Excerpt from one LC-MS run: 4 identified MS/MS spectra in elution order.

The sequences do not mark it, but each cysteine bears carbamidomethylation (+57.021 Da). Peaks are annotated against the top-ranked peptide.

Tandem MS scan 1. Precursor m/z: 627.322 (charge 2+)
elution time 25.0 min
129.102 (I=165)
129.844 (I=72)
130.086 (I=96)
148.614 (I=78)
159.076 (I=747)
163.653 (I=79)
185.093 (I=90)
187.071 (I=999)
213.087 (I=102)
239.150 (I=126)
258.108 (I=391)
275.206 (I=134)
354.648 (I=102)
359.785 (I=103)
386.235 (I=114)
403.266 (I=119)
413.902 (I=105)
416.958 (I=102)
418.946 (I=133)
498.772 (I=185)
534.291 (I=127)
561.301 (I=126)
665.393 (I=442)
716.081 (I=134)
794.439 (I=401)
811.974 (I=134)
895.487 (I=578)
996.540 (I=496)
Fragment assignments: 275.206 = y2 | 403.266 = y3 | 665.393 = y5 | 794.439 = y6 | 895.487 = y7 | 996.540 = y8 | 498.772 = y8^2 | 534.291 = y9^2 | 187.071 = b2 | 258.108 = b3 | 129.102 = y1-18 | 130.086 = y1-17 | 386.235 = y3-17 | 561.301 = y10-17^2 | 159.076 = a2
Sequence: DAATTEYVQKK
Estimated confidence: 99%
Bonds covered: 7 of 10 | Source protein: Fructose-1,6-bisphosphatase isozyme 2 (FBP2, O00757) | Stretches of unproven order: D1-A2, Y7-V8

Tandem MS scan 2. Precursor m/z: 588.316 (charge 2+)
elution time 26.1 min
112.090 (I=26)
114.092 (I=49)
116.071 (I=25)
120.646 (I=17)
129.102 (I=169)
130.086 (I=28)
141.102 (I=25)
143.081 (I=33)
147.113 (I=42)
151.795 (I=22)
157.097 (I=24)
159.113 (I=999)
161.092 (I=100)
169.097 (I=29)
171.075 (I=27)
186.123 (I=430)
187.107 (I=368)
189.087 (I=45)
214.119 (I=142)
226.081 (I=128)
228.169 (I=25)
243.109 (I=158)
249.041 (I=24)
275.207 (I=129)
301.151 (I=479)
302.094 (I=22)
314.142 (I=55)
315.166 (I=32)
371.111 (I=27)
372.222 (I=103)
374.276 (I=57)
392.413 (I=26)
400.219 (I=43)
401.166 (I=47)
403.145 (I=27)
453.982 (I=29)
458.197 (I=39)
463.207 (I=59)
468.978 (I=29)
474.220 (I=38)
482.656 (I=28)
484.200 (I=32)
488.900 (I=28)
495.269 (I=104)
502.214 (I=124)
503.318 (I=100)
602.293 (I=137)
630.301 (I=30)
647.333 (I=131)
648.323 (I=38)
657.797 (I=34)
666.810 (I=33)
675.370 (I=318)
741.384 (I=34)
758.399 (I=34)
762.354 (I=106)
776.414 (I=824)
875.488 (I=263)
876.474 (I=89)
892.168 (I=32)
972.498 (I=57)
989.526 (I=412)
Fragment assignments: 147.113 = y1 | 275.207 = y2 | 374.276 = y3 | 503.318 = y4 | 675.370 = y6 | 776.414 = y7 | 875.488 = y8 | 989.526 = y9 | 495.269 = y9^2 | 187.107 = b2 | 301.151 = b3 | 400.219 = b4 | 129.102 = y1-18 | 130.086 = y1-17 | 758.399 = y7-18 | 972.498 = y9-17 | 169.097 = b2-18 | 159.113 = a2 | 372.222 = a4 | 186.123 = internal VN-28 | 214.119 = internal VN | 228.169 = internal VK | 315.166 = internal NVT | 401.166 = internal GDEV | 403.145 = internal TGDE
Sequence: SVNVTGDEVKK
Estimated confidence: 99%
Bonds covered: 8 of 10 | Source protein: Fructose-1,6-bisphosphatase isozyme 2 (FBP2, O00757) | Stretches of unproven order: S1-V2, G6-D7

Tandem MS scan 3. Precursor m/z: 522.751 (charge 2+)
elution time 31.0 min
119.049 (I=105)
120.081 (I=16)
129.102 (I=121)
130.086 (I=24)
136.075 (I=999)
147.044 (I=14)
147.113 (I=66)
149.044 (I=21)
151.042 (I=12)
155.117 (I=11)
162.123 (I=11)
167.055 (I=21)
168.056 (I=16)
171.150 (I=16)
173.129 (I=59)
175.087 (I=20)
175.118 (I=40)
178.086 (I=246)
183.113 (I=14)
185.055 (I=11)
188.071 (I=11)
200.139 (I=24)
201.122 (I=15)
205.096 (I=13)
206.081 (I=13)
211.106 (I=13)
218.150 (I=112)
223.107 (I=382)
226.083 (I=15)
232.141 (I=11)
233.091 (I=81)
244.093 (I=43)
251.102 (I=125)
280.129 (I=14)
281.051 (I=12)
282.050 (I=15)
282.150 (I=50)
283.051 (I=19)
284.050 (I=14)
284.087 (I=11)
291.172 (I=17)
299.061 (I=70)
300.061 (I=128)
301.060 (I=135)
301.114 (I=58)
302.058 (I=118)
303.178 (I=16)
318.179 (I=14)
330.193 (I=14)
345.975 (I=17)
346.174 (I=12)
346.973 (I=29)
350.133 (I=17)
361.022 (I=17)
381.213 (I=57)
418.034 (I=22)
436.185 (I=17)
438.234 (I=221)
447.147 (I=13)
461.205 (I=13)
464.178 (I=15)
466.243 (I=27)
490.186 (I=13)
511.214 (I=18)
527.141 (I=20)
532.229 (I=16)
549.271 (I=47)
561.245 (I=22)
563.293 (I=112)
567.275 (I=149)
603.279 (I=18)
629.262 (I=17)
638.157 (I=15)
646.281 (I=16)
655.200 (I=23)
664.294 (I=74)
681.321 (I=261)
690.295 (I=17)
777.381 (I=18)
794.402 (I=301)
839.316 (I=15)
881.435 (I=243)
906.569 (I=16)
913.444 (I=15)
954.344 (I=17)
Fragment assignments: 147.113 = y1 | 218.150 = y2 | 381.213 = y3 | 438.234 = y4 | 567.275 = y5 | 681.321 = y6 | 794.402 = y7 | 881.435 = y8 | 251.102 = b2 | 664.294 = b6 | 129.102 = y1-18 | 130.086 = y1-17 | 200.139 = y2-18 | 201.122 = y2-17 | 211.106 = y4-17^2 | 549.271 = y5-18 | 777.381 = y7-17 | 233.091 = b2-18 | 346.174 = b3-18 | 461.205 = b4-17 | 646.281 = b6-18 | 223.107 = a2 | 226.083 = internal NE-18 | 244.093 = internal NE | 301.114 = internal NEG | 350.133 = internal EGY | 464.178 = internal NEGY | 136.075 = imm. Y
Sequence: YSLNEGYAK
Estimated confidence: 99%
Bonds covered: 8 of 8 | Source protein: Fructose-1,6-bisphosphatase isozyme 2 (FBP2, O00757) | Stretches of unproven order: none

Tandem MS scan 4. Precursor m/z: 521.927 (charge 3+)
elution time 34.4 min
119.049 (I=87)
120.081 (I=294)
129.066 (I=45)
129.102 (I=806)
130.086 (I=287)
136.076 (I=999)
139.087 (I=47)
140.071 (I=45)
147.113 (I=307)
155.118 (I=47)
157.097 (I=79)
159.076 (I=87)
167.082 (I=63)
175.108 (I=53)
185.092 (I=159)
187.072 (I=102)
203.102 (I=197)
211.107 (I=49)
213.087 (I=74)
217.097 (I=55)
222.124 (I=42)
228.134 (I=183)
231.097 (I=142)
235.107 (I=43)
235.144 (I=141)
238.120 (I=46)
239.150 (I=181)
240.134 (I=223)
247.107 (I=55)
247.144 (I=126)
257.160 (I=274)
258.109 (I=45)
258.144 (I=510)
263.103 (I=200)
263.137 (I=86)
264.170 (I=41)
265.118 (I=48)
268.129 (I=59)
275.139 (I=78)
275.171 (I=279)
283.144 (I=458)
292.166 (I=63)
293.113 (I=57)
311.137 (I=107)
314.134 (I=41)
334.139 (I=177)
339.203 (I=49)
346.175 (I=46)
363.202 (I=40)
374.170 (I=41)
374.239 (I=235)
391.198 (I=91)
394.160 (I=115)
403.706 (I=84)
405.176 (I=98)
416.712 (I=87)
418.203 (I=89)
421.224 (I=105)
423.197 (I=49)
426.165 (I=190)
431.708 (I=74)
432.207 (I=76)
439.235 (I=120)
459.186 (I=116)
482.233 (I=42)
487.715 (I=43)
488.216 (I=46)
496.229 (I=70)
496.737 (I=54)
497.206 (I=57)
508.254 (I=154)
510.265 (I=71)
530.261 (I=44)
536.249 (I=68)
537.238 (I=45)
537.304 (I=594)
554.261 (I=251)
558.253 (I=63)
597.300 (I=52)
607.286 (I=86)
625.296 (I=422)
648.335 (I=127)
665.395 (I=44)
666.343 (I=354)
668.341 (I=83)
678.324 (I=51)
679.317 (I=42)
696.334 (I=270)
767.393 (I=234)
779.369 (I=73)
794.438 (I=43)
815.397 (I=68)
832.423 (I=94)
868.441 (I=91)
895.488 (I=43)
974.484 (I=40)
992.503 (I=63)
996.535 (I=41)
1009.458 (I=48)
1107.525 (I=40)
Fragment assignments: 147.113 = y1 | 275.171 = y2 | 374.239 = y3 | 537.304 = y4 | 666.343 = y5 | 767.393 = y6 | 868.441 = y7 | 292.166 = b2 | 439.235 = b3 | 554.261 = b4 | 625.296 = b5 | 696.334 = b6 | 129.102 = y1-18 | 130.086 = y1-17 | 257.160 = y2-18 | 258.144 = y2-17 | 648.335 = y5-18 | 992.503 = y9-18 | 1107.525 = y10-18 | 275.139 = b2-17 | 421.224 = b3-18 | 536.249 = b4-18 | 537.238 = b4-17 | 607.286 = b5-18 | 678.324 = b6-18 | 779.369 = b7-18 | 1009.458 = b9-18 | 264.170 = a2 | 597.300 = a5 | 668.341 = a6 | 159.076 = internal DA-28 | 175.108 = internal TT-28 | 185.092 = internal TT-18 | 187.072 = internal DA | 203.102 = internal TT | 213.087 = internal TE-18 | 228.134 = internal VQ | 231.097 = internal TE | 235.107 = internal FD-28 | 235.144 = internal YV-28 | 258.109 = internal DAA | 263.103 = internal FD | 263.137 = internal YV | 265.118 = internal EY-28 | 283.144 = internal YF-28 | 293.113 = internal EY | 311.137 = internal YF | 334.139 = internal FDA | 391.198 = internal YVQ | 394.160 = internal TEY | 405.176 = internal FDAA | 426.165 = internal YFD | 497.206 = internal YFDA | 120.081 = imm. F | 136.076 = imm. Y
Sequence: KYFDAATTEYVQK
Estimated confidence: 99%
Bonds covered: 11 of 12 | Source protein: Fructose-1,6-bisphosphatase isozyme 2 (FBP2, O00757) | Stretches of unproven order: K1-Y2

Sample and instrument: The specimen is from Homo sapiens. Fragmentation was done with HCD.